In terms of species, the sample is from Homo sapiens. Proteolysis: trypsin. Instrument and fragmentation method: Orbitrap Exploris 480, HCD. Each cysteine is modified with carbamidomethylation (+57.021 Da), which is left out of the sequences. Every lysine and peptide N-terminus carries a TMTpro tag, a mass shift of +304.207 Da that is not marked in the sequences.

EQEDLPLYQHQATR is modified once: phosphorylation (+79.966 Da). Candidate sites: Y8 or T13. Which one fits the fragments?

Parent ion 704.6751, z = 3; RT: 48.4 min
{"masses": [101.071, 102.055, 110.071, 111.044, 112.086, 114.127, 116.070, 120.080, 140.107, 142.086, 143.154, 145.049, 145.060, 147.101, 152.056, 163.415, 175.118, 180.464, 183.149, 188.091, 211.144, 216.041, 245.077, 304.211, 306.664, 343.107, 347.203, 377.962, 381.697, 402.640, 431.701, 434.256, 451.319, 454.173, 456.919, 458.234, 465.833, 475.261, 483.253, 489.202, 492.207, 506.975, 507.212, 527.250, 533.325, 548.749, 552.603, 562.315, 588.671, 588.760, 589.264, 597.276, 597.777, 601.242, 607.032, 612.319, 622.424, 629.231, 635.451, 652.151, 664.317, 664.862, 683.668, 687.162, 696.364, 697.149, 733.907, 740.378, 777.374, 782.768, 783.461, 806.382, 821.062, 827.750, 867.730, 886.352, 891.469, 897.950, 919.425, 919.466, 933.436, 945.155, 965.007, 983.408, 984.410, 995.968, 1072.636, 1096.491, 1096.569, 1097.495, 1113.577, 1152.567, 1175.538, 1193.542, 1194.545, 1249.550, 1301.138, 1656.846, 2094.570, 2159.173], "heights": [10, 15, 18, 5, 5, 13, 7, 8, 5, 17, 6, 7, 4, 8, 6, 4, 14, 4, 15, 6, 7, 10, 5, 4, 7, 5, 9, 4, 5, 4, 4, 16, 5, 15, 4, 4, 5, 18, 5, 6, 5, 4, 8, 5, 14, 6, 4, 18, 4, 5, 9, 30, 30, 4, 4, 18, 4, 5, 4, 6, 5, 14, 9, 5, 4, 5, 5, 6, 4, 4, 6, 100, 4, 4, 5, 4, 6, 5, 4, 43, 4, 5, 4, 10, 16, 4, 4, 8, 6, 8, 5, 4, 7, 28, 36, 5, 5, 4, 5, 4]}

The position is Y8, as in EQEDLPLY(ph)QHQATR. Y8 accounts for y3 at 347.203, y4 at 475.261 and y5 at 612.319, which T13 cannot do.

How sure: confident
Annotation:
- 806.38: b4
- 919.47: b5
- 1194.55: y9 isotope
- 597.78: y9++ isotope
- 597.28: y9++
- 1193.54: y9
- 612.32: y5
- 562.32: b2
- 475.26: y4
- 110.07: imm H
- 434.26: b1
- 183.15: internal LP-CO
- 454.17: internal PLY(ph)
- 102.06: imm E
- 175.12: y1
- 216.04: imm Y(ph)
- 983.41: y7
- 101.07: imm Q
- 347.20: y3
- 1097.50: y8 isotope
- 1096.49: y8
- 306.66: y5++
- 1175.54: y9-H2O
- 211.14: internal LP
- 740.38: y6
- 548.75: y8++
- 891.47: a5
- 112.09: imm R-NH3
- 245.08: internal ED
- 492.21: y7++
- 588.76: y9-NH3++
- 458.23: y4-NH3